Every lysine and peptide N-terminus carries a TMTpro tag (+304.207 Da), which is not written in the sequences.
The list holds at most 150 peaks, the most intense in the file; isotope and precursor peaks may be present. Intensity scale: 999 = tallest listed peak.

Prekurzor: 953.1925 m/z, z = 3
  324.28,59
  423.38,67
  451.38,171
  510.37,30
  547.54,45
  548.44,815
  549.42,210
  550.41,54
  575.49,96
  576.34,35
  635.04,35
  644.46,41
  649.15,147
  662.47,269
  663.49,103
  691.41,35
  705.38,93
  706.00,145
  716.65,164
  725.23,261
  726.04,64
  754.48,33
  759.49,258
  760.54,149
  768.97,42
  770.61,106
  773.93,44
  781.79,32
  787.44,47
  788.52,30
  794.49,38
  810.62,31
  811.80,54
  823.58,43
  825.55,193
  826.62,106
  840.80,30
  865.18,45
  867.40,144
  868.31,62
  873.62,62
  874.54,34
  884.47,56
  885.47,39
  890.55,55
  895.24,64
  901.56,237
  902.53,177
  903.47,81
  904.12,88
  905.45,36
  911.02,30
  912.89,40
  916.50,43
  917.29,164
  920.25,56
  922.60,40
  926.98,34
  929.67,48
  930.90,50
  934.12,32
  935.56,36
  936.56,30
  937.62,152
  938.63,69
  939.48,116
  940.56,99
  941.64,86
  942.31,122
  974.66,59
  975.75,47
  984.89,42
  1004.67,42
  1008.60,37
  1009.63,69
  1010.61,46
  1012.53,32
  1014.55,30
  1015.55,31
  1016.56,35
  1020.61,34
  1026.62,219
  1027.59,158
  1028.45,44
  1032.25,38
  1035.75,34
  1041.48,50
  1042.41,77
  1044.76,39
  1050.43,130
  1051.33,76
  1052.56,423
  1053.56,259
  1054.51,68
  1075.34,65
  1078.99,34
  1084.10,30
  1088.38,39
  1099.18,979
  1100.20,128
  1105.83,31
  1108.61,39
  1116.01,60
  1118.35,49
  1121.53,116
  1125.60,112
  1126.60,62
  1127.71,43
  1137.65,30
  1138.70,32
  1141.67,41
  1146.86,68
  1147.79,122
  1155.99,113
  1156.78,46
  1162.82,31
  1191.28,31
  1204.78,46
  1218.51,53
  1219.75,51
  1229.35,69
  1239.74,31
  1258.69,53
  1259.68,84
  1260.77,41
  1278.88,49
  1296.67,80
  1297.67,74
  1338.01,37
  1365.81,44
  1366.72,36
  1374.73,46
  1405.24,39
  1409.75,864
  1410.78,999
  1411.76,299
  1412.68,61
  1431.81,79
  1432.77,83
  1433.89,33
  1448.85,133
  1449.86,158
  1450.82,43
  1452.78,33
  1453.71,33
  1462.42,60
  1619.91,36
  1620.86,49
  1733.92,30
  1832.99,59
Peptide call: EGFDALDPFIPILVSNYNPK (prob. 99%)
Modifications: only the fixed ones
Precursor mass error: -0.1 ppm
Explained intensity: 36%
Bonds covered: 13 of 19
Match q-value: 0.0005
Protein match: Small ribosomal subunit protein mS29 (DAP3, P51398)
Protein positions: 332-351
Annotated peaks:
451.38 y1
548.44 y2
549.42 y2 M+1
575.49 b8++
644.46 y3-H2O
662.47 y3
663.49 y3 M+1
705.38 b10++
725.23 y10++
825.55 y4
826.62 y4 M+1
867.40 b13++
937.62 b6
938.63 b6 M+1
939.48 y5
1026.62 y6
1027.59 y6 M+1
1052.56 b7
1053.56 b7 M+1
1108.61 y7-NH3
1125.60 y7
1126.60 y7 M+1
1155.99 b18++
1296.67 b9
1297.67 b9 M+1
1409.75 b10
1448.85 y10
1619.91 b12

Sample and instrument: The sample derives from Homo sapiens. HEK293T cells were subjected to Torin1 treatment or withdrawal of single amino acids, and newly synthesized proteins were labelled with azidohomoalanine, enriched on streptavidin and quantified by TMTpro 16plex. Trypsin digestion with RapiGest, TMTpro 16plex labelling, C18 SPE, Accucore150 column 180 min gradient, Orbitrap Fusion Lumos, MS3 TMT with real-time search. Digest: trypsin. Acquisition details: instrument Orbitrap Fusion Lumos, fragmentation CID. Fragment m/z values are accurate only to about 0.5.